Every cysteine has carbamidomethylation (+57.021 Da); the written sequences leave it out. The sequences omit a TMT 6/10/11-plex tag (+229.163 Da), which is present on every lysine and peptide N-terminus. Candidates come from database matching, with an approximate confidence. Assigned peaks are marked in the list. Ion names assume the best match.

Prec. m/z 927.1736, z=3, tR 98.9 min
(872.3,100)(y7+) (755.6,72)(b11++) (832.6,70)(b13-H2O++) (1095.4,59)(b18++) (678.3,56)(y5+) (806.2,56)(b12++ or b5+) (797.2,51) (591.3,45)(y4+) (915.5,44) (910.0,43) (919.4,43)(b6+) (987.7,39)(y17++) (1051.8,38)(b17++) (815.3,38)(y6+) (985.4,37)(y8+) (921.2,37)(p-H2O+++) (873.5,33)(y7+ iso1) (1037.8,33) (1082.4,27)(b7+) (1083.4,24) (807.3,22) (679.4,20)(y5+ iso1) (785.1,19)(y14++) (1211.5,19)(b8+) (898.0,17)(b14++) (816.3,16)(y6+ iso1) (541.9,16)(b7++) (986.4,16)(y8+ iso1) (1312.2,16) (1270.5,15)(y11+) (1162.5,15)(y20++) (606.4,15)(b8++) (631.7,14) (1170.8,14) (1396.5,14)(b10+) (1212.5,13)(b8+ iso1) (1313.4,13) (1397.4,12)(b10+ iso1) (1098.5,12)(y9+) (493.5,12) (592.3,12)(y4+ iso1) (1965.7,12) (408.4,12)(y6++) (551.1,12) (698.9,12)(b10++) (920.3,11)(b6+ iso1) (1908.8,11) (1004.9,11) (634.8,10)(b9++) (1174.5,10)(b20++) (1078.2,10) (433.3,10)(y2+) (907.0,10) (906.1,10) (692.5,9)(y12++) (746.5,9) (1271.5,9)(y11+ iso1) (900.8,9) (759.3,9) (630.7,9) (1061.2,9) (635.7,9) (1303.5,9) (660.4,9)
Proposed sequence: NLSFDIYEGQITALLGHSGTGK
Confidence: 99%
PTMs: only the fixed ones
Chemical formula: C119[13C]8H201N29[15N]2O38
Theoretical neutral mass: 2778.4958 Da
Mass error: +1.1 ppm
Intensity explained: 71%
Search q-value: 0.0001
Observed mass: 2778.499 Da
Residues the ladder does not order: N1-L2, S3-D5, T12-A13, G19-T20, G21-K22

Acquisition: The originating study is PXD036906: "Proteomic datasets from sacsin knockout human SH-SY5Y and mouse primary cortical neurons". The specimen is from Mus musculus. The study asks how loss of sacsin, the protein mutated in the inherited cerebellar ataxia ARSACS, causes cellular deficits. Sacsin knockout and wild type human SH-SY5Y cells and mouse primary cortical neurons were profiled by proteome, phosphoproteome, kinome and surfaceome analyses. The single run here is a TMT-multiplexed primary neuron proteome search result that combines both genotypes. The peptides result from digestion with trypsin. Fragmentation used: CID. The fragment scans are low resolution (about ±0.5 m/z).